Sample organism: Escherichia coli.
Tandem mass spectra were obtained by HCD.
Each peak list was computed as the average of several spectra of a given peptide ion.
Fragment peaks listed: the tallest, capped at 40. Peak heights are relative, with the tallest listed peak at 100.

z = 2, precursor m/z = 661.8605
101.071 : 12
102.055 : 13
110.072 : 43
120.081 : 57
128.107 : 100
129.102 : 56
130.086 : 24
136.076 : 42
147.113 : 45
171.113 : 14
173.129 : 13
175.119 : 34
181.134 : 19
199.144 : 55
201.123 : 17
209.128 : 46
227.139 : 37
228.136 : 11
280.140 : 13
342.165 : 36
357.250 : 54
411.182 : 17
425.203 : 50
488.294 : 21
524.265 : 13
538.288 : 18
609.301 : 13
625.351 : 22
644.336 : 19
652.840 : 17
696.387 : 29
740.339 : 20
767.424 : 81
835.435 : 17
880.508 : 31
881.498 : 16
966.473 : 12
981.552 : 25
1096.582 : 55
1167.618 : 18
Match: [+42.0106]-LADTIAAHMPLK
Estimated confidence: very strong, 99%
Lower-ranked matches: none
Chemical formula: C59H99N15O17S
Monoisotopic mass: 1321.7064 Da
Bonds covered: 10 of 11
Protein's organism: Escherichia coli
Matched peaks: [(128.107, "a1"), (767.424, "y7"), (129.102, "y1-H2O"), (1096.582, "y10"), (199.144, "a2"), (357.250, "y3"), (425.203, "b4-H2O"), (209.128, "b2-H2O"), (147.113, "y1"), (110.072, "Imm-H"), (227.139, "b2"), (342.165, "b3"), (880.508, "y8"), (696.387, "y6"), (981.552, "y9"), (130.086, "y1-NH3"), (625.351, "y5"), (488.294, "y4"), (1167.618, "y11"), (538.288, "b5-H2O"), (411.182, "int. AAHM"), (835.435, "b8"), (881.498, "y8 M+1"), (280.140, "int. AAH"), (966.473, "b9")]